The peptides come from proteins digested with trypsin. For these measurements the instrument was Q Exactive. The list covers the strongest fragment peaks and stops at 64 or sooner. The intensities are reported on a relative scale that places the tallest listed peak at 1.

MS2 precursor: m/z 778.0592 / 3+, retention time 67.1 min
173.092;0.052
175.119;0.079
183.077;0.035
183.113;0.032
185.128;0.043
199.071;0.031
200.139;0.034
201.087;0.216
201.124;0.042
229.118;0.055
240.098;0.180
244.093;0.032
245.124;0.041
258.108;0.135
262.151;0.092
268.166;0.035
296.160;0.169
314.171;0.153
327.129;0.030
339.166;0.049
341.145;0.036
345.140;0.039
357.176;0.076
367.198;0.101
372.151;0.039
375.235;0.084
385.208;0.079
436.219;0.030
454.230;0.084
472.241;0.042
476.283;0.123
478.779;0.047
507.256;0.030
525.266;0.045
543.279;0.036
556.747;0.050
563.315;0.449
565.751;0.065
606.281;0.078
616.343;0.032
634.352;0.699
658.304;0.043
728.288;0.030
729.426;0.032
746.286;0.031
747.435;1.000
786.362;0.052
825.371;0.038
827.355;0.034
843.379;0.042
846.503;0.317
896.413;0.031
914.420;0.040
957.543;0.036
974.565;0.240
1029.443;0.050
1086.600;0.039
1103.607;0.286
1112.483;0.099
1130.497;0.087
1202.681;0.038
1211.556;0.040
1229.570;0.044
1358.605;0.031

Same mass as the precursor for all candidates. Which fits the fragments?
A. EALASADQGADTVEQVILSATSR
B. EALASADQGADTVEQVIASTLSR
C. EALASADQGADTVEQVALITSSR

B

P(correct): 99%
Annotated peaks: y7+ = 747.435, y6+ = 634.352, y5+ = 563.315, y8+ = 846.503, y10+ = 1103.607, y9+ = 974.565, b2+ = 201.087, internal-EQ-H2O = 240.098, b3-H2O+ = 296.160, b3+ = 314.171, internal-EQ = 258.108, y4+ = 476.283, b4-H2O+ = 367.198, b12-H2O+ = 1112.483, y2+ = 262.151, b12+ = 1130.497, b5-H2O+ = 454.230, y3+ = 375.235, y1+ = 175.119, b4+ = 385.208, internal-VEQ = 357.176, internal-VE = 229.118, b8+ = 786.362, a2+ = 173.092, b11+ = 1029.443, internal-VEQ-H2O = 339.166, y9-H2O++ = 478.779, b6-H2O+ = 525.266, b13+ = 1229.570, internal-AL = 185.128, b7+ = 658.304, b9+ = 843.379, b5+ = 472.241, internal-TV = 201.124, y2-NH3+ = 245.124, b13-H2O+ = 1211.556, b10+ = 914.420, internal-ADQG = 372.151, internal-ASAD = 345.140, y11+ = 1202.681, b9-H2O+ = 825.371, b6+ = 543.279, y9-NH3+ = 957.543, b2-H2O+ = 183.077, y7-H2O+ = 729.426, internal-DQ = 244.093, internal-TV-H2O = 183.113, y6-H2O+ = 616.343, b10-H2O+ = 896.413, b14+ = 1358.605